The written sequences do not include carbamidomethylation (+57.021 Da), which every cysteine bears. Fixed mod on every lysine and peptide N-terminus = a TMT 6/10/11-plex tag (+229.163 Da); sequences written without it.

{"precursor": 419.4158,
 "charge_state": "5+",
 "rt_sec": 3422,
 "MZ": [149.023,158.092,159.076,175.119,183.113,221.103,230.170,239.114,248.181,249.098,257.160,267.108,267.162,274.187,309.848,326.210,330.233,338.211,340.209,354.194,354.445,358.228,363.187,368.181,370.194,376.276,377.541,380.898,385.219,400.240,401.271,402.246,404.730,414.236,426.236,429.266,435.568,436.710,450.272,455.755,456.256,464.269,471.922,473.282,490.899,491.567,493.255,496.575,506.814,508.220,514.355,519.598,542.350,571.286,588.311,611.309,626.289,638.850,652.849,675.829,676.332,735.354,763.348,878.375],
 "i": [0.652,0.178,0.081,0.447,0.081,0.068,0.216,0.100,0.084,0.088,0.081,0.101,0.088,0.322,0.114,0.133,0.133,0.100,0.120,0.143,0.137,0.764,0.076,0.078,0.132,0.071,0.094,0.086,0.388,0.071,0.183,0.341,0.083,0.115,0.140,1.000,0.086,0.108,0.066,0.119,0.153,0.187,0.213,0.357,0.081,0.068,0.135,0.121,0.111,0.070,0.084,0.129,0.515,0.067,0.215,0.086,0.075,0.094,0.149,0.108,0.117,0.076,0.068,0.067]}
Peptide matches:
1. QALHEM(ox)REQHDAQVR | 99%
Molecular formula: C83[13C]4H142N29[15N]O28S
Bond coverage: 11 of 14
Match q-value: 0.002
Species: Homo sapiens
Neutral mass: 2092.043 Da
Annotated peaks:
158.092: y1-NH3
175.119: y1
230.170: tag ion
239.114: int HE-CO
249.098: int HE-H2O
257.160: y2-NH3
267.108: int HE
274.187: y2
330.233: a1
340.209: b4++
358.228: b1
363.187: y6++
385.219: y3-NH3
401.271: a2
402.246: y3
404.730: b5++
429.266: b2
456.256: y4-NH3
473.282: y4
514.355: a3
542.350: b3
571.286: y5-NH3
588.311: y5
676.332: b9-NH3++

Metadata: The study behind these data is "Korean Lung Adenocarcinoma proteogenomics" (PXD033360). Organism(s): Homo sapiens. Conditions of this sample: material: lung tissue; clinical group: never-smoker lung adenocarcinoma without EGFR or ALK alteration; extract: tryptic peptides, high-pH reversed-phase fraction, global proteome; fraction: 10. Protease for the digest: trypsin. The mass spectrometer used was Q Exactive, with HCD as the fragmentation method.